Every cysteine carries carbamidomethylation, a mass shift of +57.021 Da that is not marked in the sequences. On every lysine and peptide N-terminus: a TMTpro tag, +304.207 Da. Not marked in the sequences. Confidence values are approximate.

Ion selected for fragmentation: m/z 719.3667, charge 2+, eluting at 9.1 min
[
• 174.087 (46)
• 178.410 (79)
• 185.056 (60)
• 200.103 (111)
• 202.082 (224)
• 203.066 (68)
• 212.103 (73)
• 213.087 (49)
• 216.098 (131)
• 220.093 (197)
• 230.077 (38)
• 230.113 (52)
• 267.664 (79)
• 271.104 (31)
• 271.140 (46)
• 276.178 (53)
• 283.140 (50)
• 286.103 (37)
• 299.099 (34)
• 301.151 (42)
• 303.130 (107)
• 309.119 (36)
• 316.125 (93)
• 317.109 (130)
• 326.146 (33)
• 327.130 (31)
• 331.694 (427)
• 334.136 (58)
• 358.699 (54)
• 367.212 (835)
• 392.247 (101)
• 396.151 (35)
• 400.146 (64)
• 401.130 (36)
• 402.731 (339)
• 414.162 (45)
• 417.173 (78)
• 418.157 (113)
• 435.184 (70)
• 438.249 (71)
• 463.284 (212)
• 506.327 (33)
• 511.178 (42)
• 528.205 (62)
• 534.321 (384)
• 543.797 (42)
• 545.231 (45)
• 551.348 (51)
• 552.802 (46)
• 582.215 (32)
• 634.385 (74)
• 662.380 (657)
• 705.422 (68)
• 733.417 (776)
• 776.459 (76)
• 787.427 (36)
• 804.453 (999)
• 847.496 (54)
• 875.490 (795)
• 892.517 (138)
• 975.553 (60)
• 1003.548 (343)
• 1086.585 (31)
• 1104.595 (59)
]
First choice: SAAQAAAQTNSN
Probability: 0.99
Modified residues: only the fixed ones | Elemental formula: C51[13C]7H97N17[15N]2O23 | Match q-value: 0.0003 | From protein: SERPINE1 mRNA-binding protein 1 (SERBP1, Q8NC51) | Position in protein: 53-64 | Species: Homo sapiens | Measured neutral mass: 1436.719 Da | Order not fixed by the main ion series: S11-N12
Identified fragments:
* 220.093 = y(2) +SN
* 334.136 = y(3) +N
* 435.184 = y(4) +T
* 392.247 = b(1) +S
* 463.284 = b(2) +A
* 534.321 = b(3) +A
* 662.380 = b(4) +Q
* 733.417 = b(5) +A
* 804.453 = b(6) +A
* 875.490 = b(7) +A
* 1003.548 = b(8) +Q
* 1104.595 = b(9) +T
* 202.082 = y(2)-H2O
* 203.066 = y(2)-NH3
* 316.125 = y(3)-H2O
* 317.109 = y(3)-NH3
* 417.173 = y(4)-H2O
* 418.157 = y(4)-NH3
* 545.231 = y(5)-H2O
* 787.427 = b(6)-NH3
* 1086.585 = b(9)-H2O
* 506.327 = a(3)
* 634.385 = a(4)
* 705.422 = a(5)
* 776.459 = a(6)
* 847.496 = a(7)
* 975.553 = a(8)
* 200.103 = internal AQ
* 212.103 = internal QT-H2O
* 216.098 = internal TN
* 230.113 = internal QT
* 271.140 = internal AAQ
* 283.140 = internal AQT-H2O
* 301.151 = internal AQT
* 303.130 = internal TNS

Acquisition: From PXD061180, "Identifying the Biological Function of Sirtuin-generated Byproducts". Origin (species): Homo sapiens. The sample: strain: HCT116; material: cell lysate; extract: soluble fraction after 48-58 °C heat gradient; multiplexed treatments: water control, O-acetyl-ADP-ribose, ADP-ribose, nicotinamide, NAD, AMP (1 mM each). The protein sample was treated with trypsin for digestion. Run on Orbitrap Fusion Lumos, fragmented with HCD.